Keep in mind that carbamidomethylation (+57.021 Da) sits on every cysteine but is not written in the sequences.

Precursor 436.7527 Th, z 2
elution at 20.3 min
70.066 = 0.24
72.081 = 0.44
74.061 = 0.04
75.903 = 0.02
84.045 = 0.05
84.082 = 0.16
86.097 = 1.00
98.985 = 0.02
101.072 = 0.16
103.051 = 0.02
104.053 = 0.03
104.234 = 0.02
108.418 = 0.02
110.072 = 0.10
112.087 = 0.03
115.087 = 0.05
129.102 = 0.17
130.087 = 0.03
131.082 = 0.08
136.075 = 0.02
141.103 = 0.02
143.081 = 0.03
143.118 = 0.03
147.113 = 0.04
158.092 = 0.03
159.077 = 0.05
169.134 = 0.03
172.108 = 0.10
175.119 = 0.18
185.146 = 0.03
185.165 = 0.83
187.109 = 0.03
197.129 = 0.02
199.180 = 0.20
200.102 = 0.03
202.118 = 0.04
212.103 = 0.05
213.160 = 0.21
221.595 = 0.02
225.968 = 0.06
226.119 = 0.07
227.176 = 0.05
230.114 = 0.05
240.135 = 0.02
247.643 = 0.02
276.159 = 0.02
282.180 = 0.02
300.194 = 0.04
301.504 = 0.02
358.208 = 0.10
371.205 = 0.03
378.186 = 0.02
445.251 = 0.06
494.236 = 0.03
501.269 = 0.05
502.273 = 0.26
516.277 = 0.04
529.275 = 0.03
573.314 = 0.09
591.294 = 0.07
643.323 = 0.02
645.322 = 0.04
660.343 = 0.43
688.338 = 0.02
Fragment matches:
m/z 175.119: y1
m/z 445.251: y5
m/z 502.273: y6
m/z 573.314: y7
m/z 660.343: y8
m/z 213.160: b2
m/z 300.194: b3
m/z 158.092: y1-NH3
m/z 371.205: y4-NH3
m/z 643.323: y8-NH3
m/z 282.180: b3-H2O
m/z 185.165: a2
m/z 131.082: int SA-CO
m/z 159.077: int SA
m/z 187.109: int VS
m/z 72.081: immonium V
m/z 86.097: immonium L/I
m/z 112.087: immonium R-NH3
Plausible peptides:
#1 LVSAGGGGVR, probability 99%
Calculated mass: 871.4876 Da; Mass error: +3.8 ppm; Intensity explained: 60%; Backbone bonds with an ion: 5 of 9; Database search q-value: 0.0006; Protein match: non-specific serine/threonine protein kinase (OGH68_07310, A0ABY6I5N0); Residues: 260-269; Taxon: Streptomyces peucetius; Measured neutral mass: 871.491 Da

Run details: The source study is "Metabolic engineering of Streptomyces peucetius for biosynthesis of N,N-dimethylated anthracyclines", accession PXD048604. This sample is of Streptomyces peucetius subsp. caesius origin. Enzymatic digestion was performed using trypsin. Data were collected with HCD fragmentation on Q Exactive HF.